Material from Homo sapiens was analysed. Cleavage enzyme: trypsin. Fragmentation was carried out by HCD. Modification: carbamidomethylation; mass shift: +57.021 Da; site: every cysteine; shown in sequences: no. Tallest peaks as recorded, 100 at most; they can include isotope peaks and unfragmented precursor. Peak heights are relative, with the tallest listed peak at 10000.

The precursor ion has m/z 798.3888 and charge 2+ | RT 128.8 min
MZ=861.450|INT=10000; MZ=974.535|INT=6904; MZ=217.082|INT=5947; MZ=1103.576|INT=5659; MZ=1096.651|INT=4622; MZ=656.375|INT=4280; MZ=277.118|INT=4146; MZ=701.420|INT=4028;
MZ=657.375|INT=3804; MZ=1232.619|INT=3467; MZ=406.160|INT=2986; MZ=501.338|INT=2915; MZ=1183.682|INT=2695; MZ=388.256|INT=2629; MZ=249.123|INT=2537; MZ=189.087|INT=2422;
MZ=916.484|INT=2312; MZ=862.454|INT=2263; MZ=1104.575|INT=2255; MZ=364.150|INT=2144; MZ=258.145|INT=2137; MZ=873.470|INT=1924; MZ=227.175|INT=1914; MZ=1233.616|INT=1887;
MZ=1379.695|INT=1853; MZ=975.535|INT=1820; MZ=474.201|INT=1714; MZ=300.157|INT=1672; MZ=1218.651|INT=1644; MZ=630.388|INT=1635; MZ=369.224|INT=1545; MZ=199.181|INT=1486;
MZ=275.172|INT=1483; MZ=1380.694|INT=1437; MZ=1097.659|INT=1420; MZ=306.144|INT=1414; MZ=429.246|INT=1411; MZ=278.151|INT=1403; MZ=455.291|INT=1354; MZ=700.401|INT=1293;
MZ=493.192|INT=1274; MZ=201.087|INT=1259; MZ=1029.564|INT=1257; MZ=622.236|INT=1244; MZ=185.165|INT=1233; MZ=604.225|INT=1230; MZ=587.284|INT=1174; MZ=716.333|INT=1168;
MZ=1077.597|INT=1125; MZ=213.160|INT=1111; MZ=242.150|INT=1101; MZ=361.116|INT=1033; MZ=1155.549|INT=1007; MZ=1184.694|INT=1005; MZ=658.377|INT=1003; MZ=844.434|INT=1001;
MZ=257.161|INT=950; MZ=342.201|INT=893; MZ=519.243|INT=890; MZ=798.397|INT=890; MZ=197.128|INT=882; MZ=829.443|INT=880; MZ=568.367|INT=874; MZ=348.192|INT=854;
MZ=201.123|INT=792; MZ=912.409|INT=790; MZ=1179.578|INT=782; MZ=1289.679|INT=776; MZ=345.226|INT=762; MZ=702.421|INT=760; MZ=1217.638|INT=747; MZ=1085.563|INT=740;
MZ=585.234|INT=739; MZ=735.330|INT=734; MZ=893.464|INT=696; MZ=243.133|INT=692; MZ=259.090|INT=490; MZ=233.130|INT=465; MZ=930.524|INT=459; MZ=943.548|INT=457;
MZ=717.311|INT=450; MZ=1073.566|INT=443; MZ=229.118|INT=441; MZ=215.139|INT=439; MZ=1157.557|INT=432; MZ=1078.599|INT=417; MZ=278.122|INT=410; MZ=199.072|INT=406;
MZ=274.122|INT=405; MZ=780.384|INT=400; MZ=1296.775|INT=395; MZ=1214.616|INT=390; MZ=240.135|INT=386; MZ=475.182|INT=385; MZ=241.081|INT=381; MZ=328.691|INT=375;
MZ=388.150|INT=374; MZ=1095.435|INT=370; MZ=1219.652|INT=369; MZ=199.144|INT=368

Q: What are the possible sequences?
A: SQ(deam)FEELCAELLQK
ID confidence: 99%

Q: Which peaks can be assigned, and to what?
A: 275.172 (y2) | 388.256 (y3) | 501.338 (y4) | 630.388 (y5) | 701.420 (y6) | 861.450 (y7) | 974.535 (y8) | 1103.576 (y9) | 1232.619 (y10) | 1379.695 (y11) | 217.082 (b2) | 364.150 (b3) | 493.192 (b4) | 622.236 (b5) | 1095.435 (b9) | 257.161 (y2-H2O) | 258.145 (y2-NH3) | 1085.563 (y9-H2O) | 1214.616 (y10-H2O) | 199.072 (b2-H2O) | 475.182 (b4-H2O) | 604.225 (b5-H2O) | 717.311 (b6-H2O) | 189.087 (a2) | 199.181 (internal LL-CO) | 201.087 (internal AE) | 215.139 (internal EL-CO) | 227.175 (internal LL) | 242.150 (internal LQ) | 243.133 (internal EL) | 249.123 (internal Q(deam)F-CO) | 274.122 (internal LC) | 277.118 (internal Q(deam)F) | 361.116 (internal CAE) | 388.150 (internal Q(deam)FE-H2O) | 406.160 (internal Q(deam)FE) | 474.201 (internal ELCA) | 519.243 (internal FEEL) | 278.122 (internal Q(deam)F M+1) | 702.421 (y6 M+1) | 862.454 (y7 M+1) | 975.535 (y8 M+1) | 1104.575 (y9 M+1) | 1233.616 (y10 M+1) | 1380.694 (y11 M+1)

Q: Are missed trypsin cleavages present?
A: Count: 0.

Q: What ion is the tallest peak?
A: m/z 861.450: y7, the last 7 residues (CAELLQK), charge 1+.

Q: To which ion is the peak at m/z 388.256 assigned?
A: m/z 388.256 represents y3, namely the last 3 residues (LQK), charge 1+.

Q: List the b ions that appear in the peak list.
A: b2, b3, b4, b5 and b9.